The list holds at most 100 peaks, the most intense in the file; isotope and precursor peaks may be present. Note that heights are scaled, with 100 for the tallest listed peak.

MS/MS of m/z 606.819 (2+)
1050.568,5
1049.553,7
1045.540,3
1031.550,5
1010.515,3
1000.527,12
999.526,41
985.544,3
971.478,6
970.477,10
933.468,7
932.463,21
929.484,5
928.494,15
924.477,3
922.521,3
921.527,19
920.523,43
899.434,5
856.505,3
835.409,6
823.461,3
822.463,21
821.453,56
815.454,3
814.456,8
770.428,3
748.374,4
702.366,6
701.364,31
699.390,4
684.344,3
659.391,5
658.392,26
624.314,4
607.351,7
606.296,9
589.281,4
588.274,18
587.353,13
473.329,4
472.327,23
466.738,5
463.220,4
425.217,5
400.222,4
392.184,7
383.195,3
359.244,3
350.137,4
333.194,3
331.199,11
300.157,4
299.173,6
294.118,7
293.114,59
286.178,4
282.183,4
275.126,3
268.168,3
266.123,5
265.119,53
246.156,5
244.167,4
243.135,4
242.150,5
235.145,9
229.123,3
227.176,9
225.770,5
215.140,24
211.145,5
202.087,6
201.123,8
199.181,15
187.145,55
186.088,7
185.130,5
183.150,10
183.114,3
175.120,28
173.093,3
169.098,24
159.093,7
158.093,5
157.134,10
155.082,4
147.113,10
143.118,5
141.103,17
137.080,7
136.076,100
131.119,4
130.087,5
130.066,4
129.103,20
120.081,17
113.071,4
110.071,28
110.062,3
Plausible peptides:
* YEVYADLLAR (confident, 99%)
Monoisotopic mass: 1211.6186 Da
Matched intensity: 47%
Cleavages seen: 8 of 9
Order not fixed by the main ion series: Y1-E2
Fragment matches:
  175.120 y1
  246.156 y2
  359.244 y3
  472.327 y4
  587.353 y5
  658.392 y6
  821.453 y7
  920.523 y8
  293.114 b2
  392.184 b3
  158.093 y1-NH3
  1031.550 y9-H2O
  265.119 a2
  157.134 int(LA-CO)
  185.130 int(LA)
  199.181 int(LL-CO)
  227.176 int(LL)
  300.157 int(ADL)
  350.137 int(YAD)
  463.220 int(EVYA)
  136.076 immonium Y
  137.080 immonium Y isotope
  266.123 a2 isotope
  294.118 b2 isotope
  473.329 y4 isotope
  659.391 y6 isotope
  822.463 y7 isotope
  823.461 y7 2nd isotope
  921.527 y8 isotope
Probable co-eluting peptide: TLANILYSYR, charge 2, m/z 607.33; its peaks: b2 215.140, b3 286.178, b4 400.222, y3 425.217, y5 701.364, y7 928.494, y8 999.526

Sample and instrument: Peptides were produced with trypsin as the protease. Note that fragmentation was by HCD.